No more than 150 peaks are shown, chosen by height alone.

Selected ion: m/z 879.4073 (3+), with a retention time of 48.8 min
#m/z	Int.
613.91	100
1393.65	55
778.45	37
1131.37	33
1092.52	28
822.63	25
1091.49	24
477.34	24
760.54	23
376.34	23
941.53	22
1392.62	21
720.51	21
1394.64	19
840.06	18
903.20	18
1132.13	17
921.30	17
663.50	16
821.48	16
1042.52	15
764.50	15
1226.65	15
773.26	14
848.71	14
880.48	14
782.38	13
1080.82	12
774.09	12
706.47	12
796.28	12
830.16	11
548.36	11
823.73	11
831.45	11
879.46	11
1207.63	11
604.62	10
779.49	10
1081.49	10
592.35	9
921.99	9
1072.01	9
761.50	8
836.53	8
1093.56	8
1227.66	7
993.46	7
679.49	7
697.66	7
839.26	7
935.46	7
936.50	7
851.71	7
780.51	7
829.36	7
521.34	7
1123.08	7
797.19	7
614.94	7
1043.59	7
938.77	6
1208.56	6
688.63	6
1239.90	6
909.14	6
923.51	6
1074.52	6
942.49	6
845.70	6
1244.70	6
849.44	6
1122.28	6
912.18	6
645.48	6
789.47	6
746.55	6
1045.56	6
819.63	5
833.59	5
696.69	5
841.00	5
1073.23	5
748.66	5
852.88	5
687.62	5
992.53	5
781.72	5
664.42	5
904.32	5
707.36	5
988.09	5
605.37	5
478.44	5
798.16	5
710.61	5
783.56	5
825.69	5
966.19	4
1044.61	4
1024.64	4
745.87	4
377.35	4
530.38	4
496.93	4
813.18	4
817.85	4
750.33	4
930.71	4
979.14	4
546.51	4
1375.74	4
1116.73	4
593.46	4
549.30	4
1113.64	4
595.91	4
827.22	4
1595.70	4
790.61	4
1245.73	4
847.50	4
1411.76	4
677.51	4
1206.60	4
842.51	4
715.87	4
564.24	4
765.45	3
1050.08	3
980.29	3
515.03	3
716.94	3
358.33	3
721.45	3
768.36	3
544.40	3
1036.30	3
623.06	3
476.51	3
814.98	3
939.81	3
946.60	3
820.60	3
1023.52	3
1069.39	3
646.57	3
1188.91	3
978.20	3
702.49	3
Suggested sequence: [TMT6plex]-QYANDNGVDGEW[Oxidation]TYDDATK[TMT6plex]
Estimated probability: 75%
Other possibilities: something else (confidence 25%)
Explained peaks: 376.34 -> y1, 477.34 -> y2, 548.36 -> y3, 663.50 -> y4, 778.45 -> y5, 941.53 -> y6, 1042.52 -> y7, 1244.70 -> y8, 715.87 -> y10++, 773.26 -> y11++, 521.34 -> b2, 592.35 -> b3, 706.47 -> b4, 821.48 -> b5, 935.46 -> b6, 992.53 -> b7, 1091.49 -> b8, 1206.60 -> b9, 1392.62 -> b11, 848.71 -> b13++, 1080.82 -> b17++, 1131.37 -> b18++, 530.38 -> y3-H2O, 923.51 -> y6-H2O, 1226.65 -> y8-H2O, 764.50 -> y11-H2O++, 1074.52 -> b8-NH3, 377.35 -> y1 13C, 478.44 -> y2 13C, 549.30 -> y3 13C, 593.46 -> b3 13C, 664.42 -> y4 13C, 707.36 -> b4 13C, 779.49 -> y5 13C, 942.49 -> y6 13C, 1043.59 -> y7 13C, 1245.73 -> y8 13C

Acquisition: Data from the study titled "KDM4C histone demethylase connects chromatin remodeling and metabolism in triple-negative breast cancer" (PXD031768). The sample is from Homo sapiens. Experimental condition: extract: KDM4C chromatin immunoprecipitation (RIME). Protease: trypsin. Fragment spectra were generated by CID and measured on LTQ Orbitrap Velos. The fragment scans are low resolution (about ±0.5 m/z).